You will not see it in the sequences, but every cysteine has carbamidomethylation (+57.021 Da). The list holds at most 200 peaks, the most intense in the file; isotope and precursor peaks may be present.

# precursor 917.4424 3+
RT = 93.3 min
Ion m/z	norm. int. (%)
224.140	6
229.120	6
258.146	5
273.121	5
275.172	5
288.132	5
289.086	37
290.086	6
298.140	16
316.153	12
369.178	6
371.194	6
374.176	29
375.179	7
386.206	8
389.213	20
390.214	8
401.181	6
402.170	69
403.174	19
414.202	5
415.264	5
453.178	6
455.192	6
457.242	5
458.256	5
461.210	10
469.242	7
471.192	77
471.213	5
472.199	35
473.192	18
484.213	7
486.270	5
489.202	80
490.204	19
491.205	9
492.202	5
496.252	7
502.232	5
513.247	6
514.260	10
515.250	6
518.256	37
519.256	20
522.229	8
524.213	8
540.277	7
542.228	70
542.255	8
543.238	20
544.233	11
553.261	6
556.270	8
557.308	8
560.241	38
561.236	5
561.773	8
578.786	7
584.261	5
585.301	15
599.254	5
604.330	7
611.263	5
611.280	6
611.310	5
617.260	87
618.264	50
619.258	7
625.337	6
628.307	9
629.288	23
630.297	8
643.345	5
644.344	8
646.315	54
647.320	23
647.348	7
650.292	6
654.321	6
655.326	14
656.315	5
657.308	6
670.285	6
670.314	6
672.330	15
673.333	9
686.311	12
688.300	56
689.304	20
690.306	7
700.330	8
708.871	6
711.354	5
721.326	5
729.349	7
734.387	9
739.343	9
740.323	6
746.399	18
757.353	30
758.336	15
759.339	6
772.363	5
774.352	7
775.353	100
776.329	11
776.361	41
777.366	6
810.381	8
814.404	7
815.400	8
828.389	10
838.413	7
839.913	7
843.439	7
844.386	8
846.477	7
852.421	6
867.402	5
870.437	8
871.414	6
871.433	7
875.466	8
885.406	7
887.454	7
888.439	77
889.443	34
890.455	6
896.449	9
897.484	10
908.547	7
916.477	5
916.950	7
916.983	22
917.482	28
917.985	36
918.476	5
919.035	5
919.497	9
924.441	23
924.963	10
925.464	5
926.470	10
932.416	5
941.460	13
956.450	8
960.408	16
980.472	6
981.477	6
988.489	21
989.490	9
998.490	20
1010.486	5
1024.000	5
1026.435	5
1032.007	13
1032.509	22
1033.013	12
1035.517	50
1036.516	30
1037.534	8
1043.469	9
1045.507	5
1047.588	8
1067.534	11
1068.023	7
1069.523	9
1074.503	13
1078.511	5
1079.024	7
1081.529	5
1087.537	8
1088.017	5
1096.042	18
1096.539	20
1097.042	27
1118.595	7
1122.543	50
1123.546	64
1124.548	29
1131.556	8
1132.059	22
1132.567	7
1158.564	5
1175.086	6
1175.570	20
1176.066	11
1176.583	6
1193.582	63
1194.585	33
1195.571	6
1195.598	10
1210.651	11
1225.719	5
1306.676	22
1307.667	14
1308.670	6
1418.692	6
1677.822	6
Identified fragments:
275.172,y2
389.213,y3
518.256,y4
646.315,y5
775.353,y6
888.439,y7
1035.517,y8
1122.543,y9
561.773,y9^2
1193.582,y10
1306.676,y11
852.421,y15^2
258.146,y2-NH3
628.307,y5-H2O
629.288,y5-NH3
757.353,y6-H2O
758.336,y6-NH3
870.437,y7-H2O
871.414,y7-NH3
553.261,y9-NH3^2
1175.570,y10-H2O
815.400,y14-NH3^2
371.194,IEQ internal
644.344,PQLASF internal
390.214,y3 iso1
519.256,y4 iso1
630.297,y5-NH3 iso1
647.320,y5 iso1
759.339,y6-NH3 iso1
776.361,y6 iso1
777.366,y6 iso2
871.433,y7-H2O iso1
889.443,y7 iso1
1036.516,y8 iso1
1123.546,y9 iso1
1124.548,y9 iso2
1176.583,y10-H2O iso1
1194.585,y10 iso1
1195.598,y10 iso2
Ranking:
#1 MDLSSSAGQGIGDPQLASFIEQENQK (0.90)
Chemical formula: C115H184N32O44S
Theoretical neutral mass: 2749.2865 Da
Precursor error: +6.9 ppm
Matched intensity: 33%

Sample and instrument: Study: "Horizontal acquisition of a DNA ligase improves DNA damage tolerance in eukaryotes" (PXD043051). The sample was obtained from Adineta vaga. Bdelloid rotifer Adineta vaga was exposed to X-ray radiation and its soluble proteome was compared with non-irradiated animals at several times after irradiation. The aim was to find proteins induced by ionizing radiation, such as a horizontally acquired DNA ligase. Sample conditions: material: whole animal soluble protein extract. Protease used: trypsin. Instrument of acquisition: timsTOF Pro.